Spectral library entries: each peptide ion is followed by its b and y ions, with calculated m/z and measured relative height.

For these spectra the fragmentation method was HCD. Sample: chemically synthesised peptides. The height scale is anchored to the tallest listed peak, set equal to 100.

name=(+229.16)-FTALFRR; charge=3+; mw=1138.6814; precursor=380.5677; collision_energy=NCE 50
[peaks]
- mass=175.119, height=100.00 "y1+"
- mass=296.190, height=2.00 "y4++"
- mass=377.239, height=62.99 "b1+"
- mass=382.232, height=1.00 "y6++"
- mass=478.286, height=28.00 "b2+"
- mass=549.323, height=4.00 "b3+"

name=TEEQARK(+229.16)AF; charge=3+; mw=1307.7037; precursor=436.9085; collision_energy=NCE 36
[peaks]
- mass=166.086, height=17.00 "y1+"
- mass=231.098, height=15.00 "b2+"
- mass=411.263, height=18.99 "y5++"
- mass=475.293, height=36.01 "y6++"
- mass=539.814, height=100.00 "y7++"
- mass=594.381, height=17.00 "y3+"
- mass=604.335, height=62.01 "y8++"

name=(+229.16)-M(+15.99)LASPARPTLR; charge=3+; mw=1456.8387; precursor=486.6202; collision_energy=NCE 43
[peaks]
- mass=175.119, height=100.00 "y1+"
- mass=243.655, height=5.00 "y4++"
- mass=288.203, height=9.00 "y2+"
- mass=321.706, height=2.00 "y5++"
- mass=357.224, height=3.00 "y6++"
- mass=377.206, height=16.00 "b1+"
- mass=389.251, height=8.00 "y3+"
- mass=405.751, height=33.01 "y7++"
- mass=449.267, height=11.00 "y8++"
- mass=484.785, height=37.01 "y9++"
- mass=486.303, height=95.02 "y4+"
- mass=490.290, height=13.00 "b2+"
- mass=541.327, height=25.00 "y10++"
- mass=561.327, height=10.00 "b3+"
- mass=648.359, height=6.00 "b4+"
- mass=810.494, height=4.00 "y7+"

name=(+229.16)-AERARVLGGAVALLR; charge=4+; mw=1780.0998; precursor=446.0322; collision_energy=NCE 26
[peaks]
- mass=175.119, height=43.75 "y1+"
- mass=236.666, height=7.81 "y4++"
- mass=288.203, height=15.62 "y2+"
- mass=342.552, height=4.69 "b7+++"
- mass=361.559, height=6.25 "b8+++"
- mass=401.287, height=29.69 "y3+"
- mass=404.245, height=37.50 "b10+++"
- mass=430.250, height=7.81 "b2+"
- mass=437.268, height=56.25 "b11+++"
- mass=451.293, height=25.00 "y13+++"
- mass=460.947, height=42.19 "b12+++"
- mass=472.324, height=100.00 "y4+"
- mass=498.642, height=35.94 "b13+++"
- mass=536.337, height=20.31 "b14+++"
- mass=571.393, height=12.50 "y5+"
- mass=605.865, height=34.38 "b10++"
- mass=655.399, height=15.62 "b11++"
- mass=690.917, height=35.94 "b12++"
- mass=747.459, height=21.88 "b13++"

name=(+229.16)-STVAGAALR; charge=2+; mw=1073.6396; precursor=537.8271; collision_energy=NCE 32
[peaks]
- mass=175.119, height=73.00 "y1+"
- mass=288.203, height=4.00 "y2+"
- mass=317.202, height=16.00 "b1+"
- mass=418.250, height=16.00 "b2+"
- mass=487.299, height=9.00 "y5+"
- mass=517.318, height=24.00 "b3+"
- mass=558.336, height=20.00 "y6+"
- mass=588.355, height=15.00 "b4+"
- mass=645.377, height=37.99 "b5+"
- mass=657.404, height=14.00 "y7+"
- mass=716.414, height=60.01 "b6+"
- mass=758.452, height=26.00 "y8+"
- mass=787.451, height=100.00 "b7+"
- mass=900.535, height=33.01 "b8+"

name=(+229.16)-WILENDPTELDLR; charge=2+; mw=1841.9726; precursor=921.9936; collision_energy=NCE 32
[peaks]
- mass=175.119, height=13.05 "y1+"
- mass=288.203, height=100.00 "y2+"
- mass=403.230, height=2.90 "y3+"
- mass=416.250, height=34.79 "b1+"
- mass=516.314, height=5.80 "y4+"
- mass=529.334, height=33.33 "b2+"
- mass=642.418, height=13.05 "b3+"
- mass=771.460, height=10.14 "b4+"
- mass=843.457, height=66.65 "y7+"
- mass=885.503, height=4.35 "b5+"
- mass=958.484, height=1.45 "y8+"
- mass=1000.530, height=40.58 "b6+"
- mass=1072.527, height=2.90 "y9+"
- mass=1201.570, height=2.90 "y10+"
- mass=1327.673, height=1.45 "b9+"
- mass=1427.738, height=4.35 "y12+"
- mass=1555.784, height=7.24 "b11+"

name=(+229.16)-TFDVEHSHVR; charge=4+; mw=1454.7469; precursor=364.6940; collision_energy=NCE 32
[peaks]
- mass=175.119, height=29.00 "y1+"
- mass=206.127, height=2.00 "y3++"
- mass=212.451, height=2.00 "y5+++"
- mass=249.643, height=3.00 "y4++"
- mass=274.187, height=18.01 "y2+"
- mass=288.488, height=2.00 "y7+++"
- mass=318.172, height=42.99 "y5++"
- mass=331.218, height=100.00 "b1+"
- mass=382.694, height=12.00 "y6++"
- mass=411.246, height=27.00 "y3+"
- mass=432.228, height=9.00 "y7++"
- mass=478.286, height=46.00 "b2+"
- mass=489.741, height=9.00 "y8++"
- mass=498.278, height=81.98 "y4+"
- mass=593.313, height=64.01 "b3+"
- mass=635.337, height=26.00 "y5+"
- mass=692.382, height=2.00 "b4+"
- mass=764.380, height=13.00 "y6+"

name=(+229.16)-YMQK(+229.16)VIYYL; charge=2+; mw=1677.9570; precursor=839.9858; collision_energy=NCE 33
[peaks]
- mass=295.165, height=5.00 "y2+"
- mass=393.234, height=11.00 "b1+"
- mass=458.229, height=1.00 "y3+"
- mass=505.299, height=18.01 "b4++"
- mass=524.274, height=6.00 "b2+"
- mass=554.833, height=54.98 "b5++"
- mass=611.375, height=100.00 "b6++"
- mass=652.333, height=4.00 "b3+"
- mass=692.907, height=99.02 "b7++"
- mass=774.438, height=45.00 "b8++"
- mass=1009.591, height=3.00 "b4+"
- mass=1027.639, height=2.00 "y6+"
- mass=1108.659, height=4.00 "b5+"
- mass=1155.698, height=3.00 "y7+"
- mass=1221.743, height=4.00 "b6+"
- mass=1286.738, height=5.00 "y8+"
- mass=1384.806, height=1.00 "b7+"

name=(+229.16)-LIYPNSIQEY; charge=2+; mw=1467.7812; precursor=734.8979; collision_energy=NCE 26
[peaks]
- mass=182.081, height=22.00 "y1+"
- mass=311.124, height=8.00 "y2+"
- mass=343.254, height=9.00 "b1+"
- mass=439.182, height=15.00 "y3+"
- mass=456.338, height=22.00 "b2+"
- mass=619.402, height=79.00 "b3+"
- mass=830.497, height=24.00 "b5+"
- mass=850.394, height=7.00 "y7+"
- mass=917.529, height=71.00 "b6+"
- mass=1030.613, height=100.00 "b7+"
- mass=1158.672, height=48.00 "b8+"

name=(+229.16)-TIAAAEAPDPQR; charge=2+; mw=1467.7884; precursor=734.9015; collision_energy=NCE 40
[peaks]
- mass=175.119, height=26.00 "y1+"
- mass=303.178, height=2.00 "y2+"
- mass=331.218, height=18.99 "b1+"
- mass=400.230, height=100.00 "y3+"
- mass=444.302, height=12.00 "b2+"
- mass=515.257, height=1.00 "y4+"
- mass=515.339, height=16.00 "b3+"
- mass=586.376, height=16.00 "b4+"
- mass=612.310, height=1.00 "y5+"
- mass=657.413, height=12.00 "b5+"
- mass=683.347, height=5.00 "y6+"
- mass=786.456, height=16.00 "b6+"
- mass=857.493, height=7.00 "b7+"
- mass=954.464, height=1.00 "y9+"
- mass=1025.501, height=3.00 "y10+"
- mass=1069.573, height=4.00 "b9+"
- mass=1138.585, height=1.00 "y11+"